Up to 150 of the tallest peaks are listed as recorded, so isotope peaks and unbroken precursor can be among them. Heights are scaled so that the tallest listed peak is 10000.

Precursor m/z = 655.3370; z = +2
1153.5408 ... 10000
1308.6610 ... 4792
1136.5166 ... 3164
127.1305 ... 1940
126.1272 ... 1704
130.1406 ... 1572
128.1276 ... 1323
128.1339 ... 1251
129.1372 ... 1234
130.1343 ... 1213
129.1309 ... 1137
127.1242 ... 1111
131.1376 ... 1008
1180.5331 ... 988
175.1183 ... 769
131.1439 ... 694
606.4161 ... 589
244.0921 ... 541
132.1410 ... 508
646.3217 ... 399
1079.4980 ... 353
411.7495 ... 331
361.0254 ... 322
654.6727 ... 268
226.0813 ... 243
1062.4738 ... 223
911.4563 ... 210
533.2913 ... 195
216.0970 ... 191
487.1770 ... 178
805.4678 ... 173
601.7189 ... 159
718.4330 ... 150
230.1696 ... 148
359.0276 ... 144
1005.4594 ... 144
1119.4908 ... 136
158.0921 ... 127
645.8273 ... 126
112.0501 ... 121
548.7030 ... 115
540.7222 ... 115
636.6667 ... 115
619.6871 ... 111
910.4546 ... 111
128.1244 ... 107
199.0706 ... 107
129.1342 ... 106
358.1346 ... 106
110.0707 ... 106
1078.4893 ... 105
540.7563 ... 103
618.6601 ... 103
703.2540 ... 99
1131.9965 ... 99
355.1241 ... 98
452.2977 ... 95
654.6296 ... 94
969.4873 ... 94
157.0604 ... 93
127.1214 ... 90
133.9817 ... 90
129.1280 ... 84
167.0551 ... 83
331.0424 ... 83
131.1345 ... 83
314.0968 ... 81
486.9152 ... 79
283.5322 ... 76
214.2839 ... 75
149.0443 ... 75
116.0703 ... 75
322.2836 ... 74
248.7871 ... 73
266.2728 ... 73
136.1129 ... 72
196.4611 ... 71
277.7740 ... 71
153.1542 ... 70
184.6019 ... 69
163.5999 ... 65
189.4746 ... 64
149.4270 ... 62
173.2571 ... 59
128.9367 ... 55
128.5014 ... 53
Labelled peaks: 126.13: tag reporter | 127.12: tag reporter | 127.12: tag reporter | 127.13: tag reporter | 128.12: tag reporter | 128.13: tag reporter | 128.13: tag reporter | 129.13: tag reporter | 129.13: tag reporter | 129.13: tag reporter | 129.14: tag reporter | 130.13: tag reporter | 130.14: tag reporter | 131.13: tag reporter | 131.14: tag reporter | 131.14: tag reporter | 132.14: tag reporter | 158.09: y1-NH3 | 175.12: y1 | 216.10: a2 | 226.08: b2-H2O | 244.09: b2 | 358.13: b3 | 487.18: b4 | 646.32: parent-H2O++ | 703.25: b6
Sequence: NENESEK(+304.21)R
Confidence in the match: 55%
Precursor neutral mass: 1308.659 Da

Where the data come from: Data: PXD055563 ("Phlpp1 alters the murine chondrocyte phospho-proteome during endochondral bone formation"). The sample under study is from Mus musculus. Sample conditions: material: chondrocytes; extract: total protein (unenriched); fraction: 02. Protein cleavage by trypsin. Mass spectrometer used: Orbitrap Fusion Lumos.